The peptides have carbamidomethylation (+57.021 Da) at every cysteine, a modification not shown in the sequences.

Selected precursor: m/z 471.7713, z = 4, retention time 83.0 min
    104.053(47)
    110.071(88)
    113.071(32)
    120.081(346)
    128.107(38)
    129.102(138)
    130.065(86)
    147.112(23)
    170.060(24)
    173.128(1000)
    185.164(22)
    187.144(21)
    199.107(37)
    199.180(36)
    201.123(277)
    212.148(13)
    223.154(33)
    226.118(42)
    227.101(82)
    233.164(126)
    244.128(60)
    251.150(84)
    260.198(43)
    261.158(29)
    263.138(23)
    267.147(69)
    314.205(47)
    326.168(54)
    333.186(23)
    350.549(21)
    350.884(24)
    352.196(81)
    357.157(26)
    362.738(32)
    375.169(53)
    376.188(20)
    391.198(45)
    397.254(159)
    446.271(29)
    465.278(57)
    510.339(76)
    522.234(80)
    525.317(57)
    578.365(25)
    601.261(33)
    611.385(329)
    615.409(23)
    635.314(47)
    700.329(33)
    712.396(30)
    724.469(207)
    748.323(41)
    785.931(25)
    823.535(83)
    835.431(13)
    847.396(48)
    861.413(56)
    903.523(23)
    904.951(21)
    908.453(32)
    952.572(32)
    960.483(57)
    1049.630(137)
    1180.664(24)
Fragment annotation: 104.053 -> imm M; 110.071 -> imm H; 120.081 -> imm F; 129.102 -> y1-18; 147.112 -> y1; 173.128 -> a2; 199.107 -> int. PE-28; 201.123 -> b2; 223.154 -> int. IH-28; 227.101 -> int. PE; 233.164 -> int. LF-28; 244.128 -> int. DK; 251.150 -> int. IH; 260.198 -> y2; 261.158 -> int. LF; 314.205 -> b3; 326.168 -> int. PEV; 350.549 -> y9^3; 350.884 -> y9^3+i; 352.196 -> int. TIH; 362.738 -> y6^2; 375.169 -> int. DKM; 376.188 -> int. LFD; 391.198 -> int. FDK; 397.254 -> y3; 465.278 -> int. ITIH; 510.339 -> y4; 522.234 -> int. FDKM; 525.317 -> y9^2; 611.385 -> y5; 712.396 -> y12^2; 724.469 -> y6; 785.931 -> y13^2; 823.535 -> y7; 835.431 -> b7; 952.572 -> y8; 1049.630 -> y9; 1180.664 -> y10
Best match: SLLFDKMPEVITIHLK
Reliability: near certain
Calculated monoisotopic mass: 1883.0590 Da
Mass error: -1.6 ppm
Explained intensity: 82%
Bond coverage: 13 of 15

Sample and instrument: Sampled organism(s): Homo sapiens. Conditions of this sample: extract: whole proteome; method: triplex SILAC (light/medium/heavy), basic reversed-phase fractionation, Q Exactive; silac mix: light lenalidomide 1 uM, medium lenalidomide 10 uM, heavy DMSO; fraction: 07. Digested with trypsin. Fragment ions were generated by HCD.